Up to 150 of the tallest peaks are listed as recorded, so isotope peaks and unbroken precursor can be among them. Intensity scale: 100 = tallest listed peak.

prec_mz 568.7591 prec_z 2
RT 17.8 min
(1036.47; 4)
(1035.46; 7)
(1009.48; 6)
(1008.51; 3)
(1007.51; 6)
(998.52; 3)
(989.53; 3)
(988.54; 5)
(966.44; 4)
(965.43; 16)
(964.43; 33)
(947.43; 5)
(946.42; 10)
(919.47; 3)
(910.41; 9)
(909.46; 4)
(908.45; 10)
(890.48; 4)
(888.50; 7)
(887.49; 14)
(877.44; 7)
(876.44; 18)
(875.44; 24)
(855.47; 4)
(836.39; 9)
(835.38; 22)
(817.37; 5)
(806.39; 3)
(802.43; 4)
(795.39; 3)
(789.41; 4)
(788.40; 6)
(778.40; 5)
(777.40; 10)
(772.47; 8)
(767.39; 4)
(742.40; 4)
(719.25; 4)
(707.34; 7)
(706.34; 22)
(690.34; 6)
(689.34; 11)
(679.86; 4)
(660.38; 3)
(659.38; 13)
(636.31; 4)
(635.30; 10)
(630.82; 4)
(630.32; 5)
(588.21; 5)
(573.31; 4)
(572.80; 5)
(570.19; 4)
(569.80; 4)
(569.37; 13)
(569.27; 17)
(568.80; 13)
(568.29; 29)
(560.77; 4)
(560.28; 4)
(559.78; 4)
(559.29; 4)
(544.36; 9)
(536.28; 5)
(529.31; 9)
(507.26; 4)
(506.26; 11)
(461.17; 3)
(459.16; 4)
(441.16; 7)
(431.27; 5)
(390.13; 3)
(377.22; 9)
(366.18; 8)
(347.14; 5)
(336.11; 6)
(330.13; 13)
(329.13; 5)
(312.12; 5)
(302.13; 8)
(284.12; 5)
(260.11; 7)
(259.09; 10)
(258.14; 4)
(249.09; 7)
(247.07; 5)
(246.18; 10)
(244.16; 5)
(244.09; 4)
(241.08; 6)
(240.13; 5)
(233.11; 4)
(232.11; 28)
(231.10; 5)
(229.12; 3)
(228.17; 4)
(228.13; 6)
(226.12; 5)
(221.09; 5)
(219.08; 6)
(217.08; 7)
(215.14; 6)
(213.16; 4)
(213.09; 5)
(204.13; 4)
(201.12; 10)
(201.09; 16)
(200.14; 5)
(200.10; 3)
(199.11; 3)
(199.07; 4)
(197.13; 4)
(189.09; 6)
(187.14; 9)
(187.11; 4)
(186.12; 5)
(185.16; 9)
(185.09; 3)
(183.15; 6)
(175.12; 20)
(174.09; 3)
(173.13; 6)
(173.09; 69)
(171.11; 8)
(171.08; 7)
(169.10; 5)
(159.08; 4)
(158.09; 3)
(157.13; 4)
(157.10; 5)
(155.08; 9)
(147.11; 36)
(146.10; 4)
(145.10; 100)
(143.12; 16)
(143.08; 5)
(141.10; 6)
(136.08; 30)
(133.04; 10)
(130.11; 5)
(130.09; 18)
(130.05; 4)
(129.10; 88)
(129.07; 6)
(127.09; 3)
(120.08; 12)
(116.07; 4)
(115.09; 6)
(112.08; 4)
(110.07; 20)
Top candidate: TAEEAEEMVK (0.99)
Chemical formula: C46H77N11O20S | Calculated monoisotopic mass: 1135.5067 Da | Order taken from the database: none
Identified fragments:
mz,ion
145.10,a2
129.10,y1-H2O
173.09,b2
147.11,y1
964.43,y8
835.38,y7
706.34,y6
130.09,y1-NH3
965.43,y8 M+1
330.13,int. AEE
506.26,y4
246.18,y2
635.30,y5
946.42,y8-H2O
836.39,y7 M+1
377.22,y3
155.08,b2-H2O
302.13,b3
707.34,y6 M+1
1035.46,y9
284.12,b3-H2O
817.37,y7-H2O
312.12,int. AEE-H2O
947.43,y8-H2O M+1
130.11,y1-H2O M+1
636.31,y5 M+1
146.10,a2 M+1
507.26,y4 M+1
1036.47,y9 M+1
228.17,y2-H2O
390.13,int. EEM
461.17,int. AEEM
174.09,b2 M+1

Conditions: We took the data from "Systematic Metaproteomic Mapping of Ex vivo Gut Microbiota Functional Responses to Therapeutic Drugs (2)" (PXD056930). Sample details: organism: human gut metagenome; material: feces (ex vivo cultured gut microbiota). The peptides result from digestion with trypsin. Spectra were acquired by HCD fragmentation; the instrument was Orbitrap Exploris 480.